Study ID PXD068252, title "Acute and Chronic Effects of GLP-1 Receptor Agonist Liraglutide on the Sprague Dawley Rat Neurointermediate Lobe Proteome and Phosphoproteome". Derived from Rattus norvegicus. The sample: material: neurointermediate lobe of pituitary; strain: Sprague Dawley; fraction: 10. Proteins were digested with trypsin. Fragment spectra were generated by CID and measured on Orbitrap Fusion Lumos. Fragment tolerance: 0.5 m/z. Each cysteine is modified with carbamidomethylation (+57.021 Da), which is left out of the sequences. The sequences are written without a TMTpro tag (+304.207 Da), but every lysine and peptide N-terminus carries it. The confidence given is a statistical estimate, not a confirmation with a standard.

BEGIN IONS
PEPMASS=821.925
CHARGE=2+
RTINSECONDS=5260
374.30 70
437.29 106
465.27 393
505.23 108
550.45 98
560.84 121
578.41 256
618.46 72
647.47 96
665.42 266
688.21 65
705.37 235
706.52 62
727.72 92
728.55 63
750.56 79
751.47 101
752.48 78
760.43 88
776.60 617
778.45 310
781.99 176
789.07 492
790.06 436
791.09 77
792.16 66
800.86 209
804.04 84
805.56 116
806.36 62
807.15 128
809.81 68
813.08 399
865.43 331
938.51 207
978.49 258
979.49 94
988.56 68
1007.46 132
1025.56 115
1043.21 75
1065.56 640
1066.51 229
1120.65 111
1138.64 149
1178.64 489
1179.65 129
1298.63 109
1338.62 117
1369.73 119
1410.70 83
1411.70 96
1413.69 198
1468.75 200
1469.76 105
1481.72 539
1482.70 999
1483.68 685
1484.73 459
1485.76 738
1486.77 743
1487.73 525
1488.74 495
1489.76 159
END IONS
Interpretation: CLSLCSLCAVR
Estimated confidence: near certain
Next best: -
PTMs: only the fixed ones | Calculated monoisotopic mass: 1641.8325 Da | Share of listed intensity explained: 40% | Backbone bonds with an ion: 10 of 10 | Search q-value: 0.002 | Protein: Proenkephalin-B (Pdyn, P06300) | Protein's organism: Rattus norvegicus | Specificity: one end was not made by the enzyme | Order not fixed by the main ion series: none
Annotated peaks:
437.29,a1
465.27,b1
505.23,y4
550.45,a2
578.41,b2
618.46,y5
647.47,b3-H2O
665.42,b3
705.37,y6
706.52,y6 isotope
750.56,a4
760.43,b4-H2O
778.45,b4
813.08,precursor-H2O^2
865.43,y7
938.51,b5
978.49,y8
979.49,y8 isotope
1007.46,b6-H2O
1025.56,b6
1065.56,y9
1066.51,y9 isotope
1120.65,b7-H2O
1138.64,b7
1178.64,y10
1179.65,y10 isotope
1298.63,b8
1369.73,b9
1468.75,b10
1469.76,b10 isotope